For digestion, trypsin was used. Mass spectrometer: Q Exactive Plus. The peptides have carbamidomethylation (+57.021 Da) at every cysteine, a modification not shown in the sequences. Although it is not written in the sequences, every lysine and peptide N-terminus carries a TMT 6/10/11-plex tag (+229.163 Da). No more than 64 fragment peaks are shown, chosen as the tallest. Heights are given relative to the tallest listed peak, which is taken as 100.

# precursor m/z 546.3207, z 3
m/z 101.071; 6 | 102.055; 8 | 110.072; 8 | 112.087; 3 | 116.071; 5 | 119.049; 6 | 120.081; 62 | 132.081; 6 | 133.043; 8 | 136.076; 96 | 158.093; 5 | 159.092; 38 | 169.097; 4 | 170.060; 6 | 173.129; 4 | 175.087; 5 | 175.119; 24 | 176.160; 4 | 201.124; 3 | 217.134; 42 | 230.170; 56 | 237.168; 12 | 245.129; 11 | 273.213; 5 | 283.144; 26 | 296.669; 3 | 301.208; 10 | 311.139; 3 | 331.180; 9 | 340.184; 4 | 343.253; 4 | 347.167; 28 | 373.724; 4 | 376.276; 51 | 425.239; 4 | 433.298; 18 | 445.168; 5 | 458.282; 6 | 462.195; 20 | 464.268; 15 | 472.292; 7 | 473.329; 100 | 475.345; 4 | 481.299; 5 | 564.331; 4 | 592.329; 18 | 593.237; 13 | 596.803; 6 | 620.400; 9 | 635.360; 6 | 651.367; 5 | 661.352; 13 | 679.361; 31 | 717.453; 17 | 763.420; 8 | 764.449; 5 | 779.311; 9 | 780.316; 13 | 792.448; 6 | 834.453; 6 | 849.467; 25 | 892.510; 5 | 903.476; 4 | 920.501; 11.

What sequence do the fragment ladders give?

With a charge of 3+, the precursor at m/z 546.3207 amounts to 1635.940 Da as a neutral molecule.

For the y series, read from the C-terminus and start from water plus a proton (19.018):
y1 376.276: +357.258 = K(+229.16)
y2 473.329: +97.053 = P
y3 620.400: +147.071 = F
y4 717.453: +97.053 = P
Subtract the last y ion from the whole peptide (MH+): 919.49 = an unassigned stretch

b series, read from the N-terminus, starting from a proton (1.007):
b1 301.208: +300.201 = A with the terminal +229.16
b2 464.268: +163.060 = Y
b3 592.329: +128.061 = Q
b4 679.361: +87.032 = S
b5 792.448: +113.087 = L/I
b6 849.467: +57.019 = G
b7 920.501: +71.034 = A

The matching sequence is AYQSLGAPFPK, which has a calculated mass of 1635.939 Da. The masses do not tell L from I, so that choice is not read from the ladders.

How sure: confident, 99%
Fragment annotation:
- 101.07: immonium Q
- 120.08: immonium F
- 136.08: immonium Y
- 169.10: internal AP
- 173.13: internal SL-CO
- 201.12: internal SL
- 217.13: internal PF-CO
- 230.17: intact tag
- 237.17: y2 2+
- 245.13: internal PF
- 273.21: a1
- 301.21: b1
- 376.28: y1
- 464.27: b2
- 473.33: y2
- 564.33: a3
- 592.33: b3
- 620.40: y3
- 651.37: a4
- 661.35: b4-H2O
- 679.36: b4
- 717.45: y4
- 764.45: a5
- 792.45: b5
- 849.47: b6
- 892.51: a7
- 903.48: b7-NH3
- 920.50: b7